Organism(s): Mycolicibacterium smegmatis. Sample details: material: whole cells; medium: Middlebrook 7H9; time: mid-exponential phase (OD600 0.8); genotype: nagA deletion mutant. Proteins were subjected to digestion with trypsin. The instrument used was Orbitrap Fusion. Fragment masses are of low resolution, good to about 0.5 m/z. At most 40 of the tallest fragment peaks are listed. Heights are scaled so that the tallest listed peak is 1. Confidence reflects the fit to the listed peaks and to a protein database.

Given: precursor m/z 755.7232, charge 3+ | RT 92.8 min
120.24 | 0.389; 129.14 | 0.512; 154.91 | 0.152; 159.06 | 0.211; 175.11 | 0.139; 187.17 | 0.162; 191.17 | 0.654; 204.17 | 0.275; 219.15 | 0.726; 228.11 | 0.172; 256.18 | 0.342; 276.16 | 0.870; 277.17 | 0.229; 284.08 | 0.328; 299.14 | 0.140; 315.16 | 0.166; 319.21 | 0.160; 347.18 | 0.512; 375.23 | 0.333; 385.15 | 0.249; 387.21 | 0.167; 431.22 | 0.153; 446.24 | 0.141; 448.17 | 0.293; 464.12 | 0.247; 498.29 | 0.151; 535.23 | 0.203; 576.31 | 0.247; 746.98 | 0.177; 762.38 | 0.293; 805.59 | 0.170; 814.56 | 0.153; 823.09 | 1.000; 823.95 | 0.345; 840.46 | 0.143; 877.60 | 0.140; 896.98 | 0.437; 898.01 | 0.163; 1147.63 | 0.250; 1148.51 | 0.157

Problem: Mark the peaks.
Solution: [(204.17, "y2"), (319.21, "y3"), (448.17, "y4"), (576.31, "y5"), (762.38, "y6"), (1147.63, "y10"), (823.09, "y15++"), (219.15, "b2"), (276.16, "b3"), (375.23, "b4"), (129.14, "y1-H2O"), (187.17, "y2-NH3"), (431.22, "y4-NH3"), (191.17, "a2"), (347.18, "a4"), (120.24, "immonium F"), (159.06, "immonium W"), (1148.51, "y10 isotope")]

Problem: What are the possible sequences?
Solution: FAGVVFPGETLSANIWKEDGK 99%

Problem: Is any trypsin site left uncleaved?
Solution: The number of missed sites is 1: after K17.